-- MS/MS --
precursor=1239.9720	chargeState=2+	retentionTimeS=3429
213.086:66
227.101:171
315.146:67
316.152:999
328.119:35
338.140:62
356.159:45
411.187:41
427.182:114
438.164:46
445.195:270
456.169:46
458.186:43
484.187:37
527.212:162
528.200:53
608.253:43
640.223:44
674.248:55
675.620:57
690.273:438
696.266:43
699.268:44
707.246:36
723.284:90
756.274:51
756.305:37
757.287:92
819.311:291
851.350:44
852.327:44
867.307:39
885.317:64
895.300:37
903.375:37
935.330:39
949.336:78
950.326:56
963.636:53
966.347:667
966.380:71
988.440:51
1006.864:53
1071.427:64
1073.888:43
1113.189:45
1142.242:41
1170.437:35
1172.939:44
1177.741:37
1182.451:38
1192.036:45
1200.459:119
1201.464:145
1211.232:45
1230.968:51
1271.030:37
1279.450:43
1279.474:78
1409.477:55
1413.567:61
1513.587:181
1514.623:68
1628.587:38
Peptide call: PDNEAYEM[+15.9949]PSEEGYQDYEPEA 0.99
Modifications: oxidation on M8 | Chemical formula: C105H143N23O45S | Explained intensity: 68% | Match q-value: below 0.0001 | Protein's organism: Homo sapiens | Specificity: one end was not made by the enzyme | Residues whose order the peaks leave open: P1-D2, N3-E4, P9-E11, G13-Y14, P19-A21
Fragment assignments:
ion	m/z
b2	213.086
internal-EP	227.101
y3	316.152
y4-H2O	427.182
b4-H2O	438.164
y4	445.195
b4	456.169
b5	527.212
y5	608.253
b6	690.273
y6	723.284
b7	819.311
y7	851.350
b8-NH3	949.336
b8	966.347
y9	1071.427
y10-H2O	1182.451
y10	1200.459
y10 isotope	1201.464
p-H2O²⁺	1230.968
b11	1279.474
y13	1513.587
b14	1628.587

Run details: The origin of the sample is Homo sapiens. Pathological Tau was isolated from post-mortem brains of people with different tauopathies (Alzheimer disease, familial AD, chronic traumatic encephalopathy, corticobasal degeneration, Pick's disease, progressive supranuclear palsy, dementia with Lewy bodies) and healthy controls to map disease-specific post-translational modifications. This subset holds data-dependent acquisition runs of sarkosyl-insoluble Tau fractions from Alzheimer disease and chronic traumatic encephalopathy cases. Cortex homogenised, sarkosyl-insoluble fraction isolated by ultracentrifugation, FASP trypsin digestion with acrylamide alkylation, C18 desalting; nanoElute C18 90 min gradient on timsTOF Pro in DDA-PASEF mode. Conditions of this sample: material: cerebral cortex; clinical group: chronic traumatic encephalopathy; extract: sarkosyl-insoluble fraction. The digest was prepared with trypsin. MS used: timsTOF Pro.